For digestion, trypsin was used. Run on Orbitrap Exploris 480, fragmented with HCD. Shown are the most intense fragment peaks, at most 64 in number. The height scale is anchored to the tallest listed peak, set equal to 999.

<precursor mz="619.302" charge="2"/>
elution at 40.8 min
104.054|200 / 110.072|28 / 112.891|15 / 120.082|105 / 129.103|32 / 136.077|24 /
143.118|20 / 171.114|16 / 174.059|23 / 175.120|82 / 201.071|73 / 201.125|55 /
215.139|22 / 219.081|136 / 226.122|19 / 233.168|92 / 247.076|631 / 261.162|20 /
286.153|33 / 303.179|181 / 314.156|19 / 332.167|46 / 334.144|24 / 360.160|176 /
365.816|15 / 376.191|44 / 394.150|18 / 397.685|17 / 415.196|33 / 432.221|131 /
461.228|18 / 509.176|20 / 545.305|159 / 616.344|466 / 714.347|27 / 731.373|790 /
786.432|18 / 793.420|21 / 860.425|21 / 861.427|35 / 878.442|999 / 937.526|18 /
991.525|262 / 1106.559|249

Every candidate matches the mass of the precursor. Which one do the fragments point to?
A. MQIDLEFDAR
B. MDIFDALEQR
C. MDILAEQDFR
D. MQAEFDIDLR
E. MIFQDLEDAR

B (MDIFDALEQR). The counts of b and y ions that match are 2 for A, 11 for B, 6 for C, 2 for D and 2 for E.

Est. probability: 0.99
Assignments:
mz,ion
175.120,y1
303.179,y2
432.221,y3
545.305,y4
616.344,y5
731.373,y6
878.442,y7
991.525,y8
1106.559,y9
247.076,b2
360.160,b3
286.153,y2-NH3
415.196,y3-NH3
714.347,y6-NH3
860.425,y7-H2O
219.081,a2
332.167,a3
233.168,internal-IF-CO
261.162,internal-IF
334.144,internal-FDA
376.191,internal-DIF
104.054,imm(M)
120.082,imm(F)